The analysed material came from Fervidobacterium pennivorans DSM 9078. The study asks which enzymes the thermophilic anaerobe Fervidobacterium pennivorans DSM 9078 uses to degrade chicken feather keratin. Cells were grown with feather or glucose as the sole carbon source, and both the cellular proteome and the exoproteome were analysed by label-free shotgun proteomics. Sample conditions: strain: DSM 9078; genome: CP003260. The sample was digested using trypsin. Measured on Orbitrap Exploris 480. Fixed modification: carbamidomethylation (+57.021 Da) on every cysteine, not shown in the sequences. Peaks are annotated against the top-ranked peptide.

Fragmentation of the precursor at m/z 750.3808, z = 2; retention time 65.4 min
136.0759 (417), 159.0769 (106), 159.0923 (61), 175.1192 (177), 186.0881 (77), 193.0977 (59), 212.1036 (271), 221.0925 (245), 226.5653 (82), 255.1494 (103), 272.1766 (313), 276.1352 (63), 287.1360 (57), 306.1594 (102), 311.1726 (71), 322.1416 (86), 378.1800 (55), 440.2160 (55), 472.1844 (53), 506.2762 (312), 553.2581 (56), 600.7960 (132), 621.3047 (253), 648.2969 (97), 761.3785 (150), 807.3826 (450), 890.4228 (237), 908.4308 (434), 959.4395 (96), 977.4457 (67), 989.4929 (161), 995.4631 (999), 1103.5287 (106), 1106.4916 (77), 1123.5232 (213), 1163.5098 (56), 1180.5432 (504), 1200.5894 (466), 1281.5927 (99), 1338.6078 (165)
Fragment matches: {"y1": 175.1192, "y5": 648.2969, "y6": 761.3785, "y7": 890.4228, "y8": 989.4929, "y9": 1103.5287, "y10": 1200.5894, "y10^2+": 600.7960, "a2": 272.1766, "internal-PNV": 311.1726, "internal-PNVE": 440.2160, "immonium W": 159.0923}
Candidate: WIPNVEIEEQSR [firm]
Mods: none
Molecular formula: C66H102N18O22
Calculated mass: 1498.7416 Da
Precursor mass error: +3.6 ppm
Protein match: Uncharacterized protein (Ferpe_0777, H9UBK1)
Position in protein: 113-124
Taxon: Fervidobacterium pennivorans
Likely co-fragmented peptide: YGTGQSTWDSIMR [z=2] - b2 221.0925, y2 306.1594, b3 322.1416, y4 506.2762, y5 621.3047, y6 807.3826, y7 908.4308, y8 995.4631, y9 1123.5232, y10 1180.5432, y11 1281.5927, y12 1338.6078